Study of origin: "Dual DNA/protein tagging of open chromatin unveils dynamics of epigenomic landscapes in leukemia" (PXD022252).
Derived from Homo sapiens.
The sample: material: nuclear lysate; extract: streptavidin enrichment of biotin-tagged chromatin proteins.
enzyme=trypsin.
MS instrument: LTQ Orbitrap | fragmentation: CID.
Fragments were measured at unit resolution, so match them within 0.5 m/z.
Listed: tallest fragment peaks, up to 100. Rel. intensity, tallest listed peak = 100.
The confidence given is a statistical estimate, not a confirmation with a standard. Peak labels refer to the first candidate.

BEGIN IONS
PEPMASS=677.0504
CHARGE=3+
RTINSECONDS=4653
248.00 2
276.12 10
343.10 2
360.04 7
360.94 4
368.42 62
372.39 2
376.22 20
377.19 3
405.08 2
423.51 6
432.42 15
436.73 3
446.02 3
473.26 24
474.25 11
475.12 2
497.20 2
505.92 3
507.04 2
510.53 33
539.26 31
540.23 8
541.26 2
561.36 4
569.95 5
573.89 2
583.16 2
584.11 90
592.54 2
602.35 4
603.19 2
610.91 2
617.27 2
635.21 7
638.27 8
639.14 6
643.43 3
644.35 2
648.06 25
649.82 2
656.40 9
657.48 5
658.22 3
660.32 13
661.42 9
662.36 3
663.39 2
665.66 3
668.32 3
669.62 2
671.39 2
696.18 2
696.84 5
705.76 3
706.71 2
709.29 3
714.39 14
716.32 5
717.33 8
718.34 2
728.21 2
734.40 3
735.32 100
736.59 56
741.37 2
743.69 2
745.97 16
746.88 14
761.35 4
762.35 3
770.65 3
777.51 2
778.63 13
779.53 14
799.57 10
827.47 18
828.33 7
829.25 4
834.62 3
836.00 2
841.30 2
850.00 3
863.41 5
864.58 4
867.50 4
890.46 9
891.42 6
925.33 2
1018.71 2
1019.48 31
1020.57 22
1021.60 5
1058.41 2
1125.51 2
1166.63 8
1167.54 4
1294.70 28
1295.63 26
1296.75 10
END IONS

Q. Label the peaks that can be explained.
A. y1 +K[TMT6plex] 376.22, y2 +Y 539.26, y3 +V 638.27, y4 +P 735.32, y4^2 368.42, y5 +Q 863.41, y5^2 432.42, y6^2 +F 505.92, b4 660.32, b6 +TE 890.46, b7 +E 1019.48, b7^2 510.53, b8 +F 1166.63, b8^2 584.11, b9 +Q 1294.70, b9^2 648.06, b11^2 +PV 745.97, b12^2 +Y 827.47, y4-H2O 717.33, b2-NH3 473.26, y1 iso1 377.19, y2 iso1 540.23, y4-H2O iso1 718.34, b6 iso1 891.42, b7 iso1 1020.57, b8 iso1 1167.54, b9 iso1 1295.63

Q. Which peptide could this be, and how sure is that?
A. [TMT6plex]-IFAVTEEFQPVYK[TMT6plex]
P(correct): 99%
Other possibilities: -

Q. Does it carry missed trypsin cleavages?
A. None present.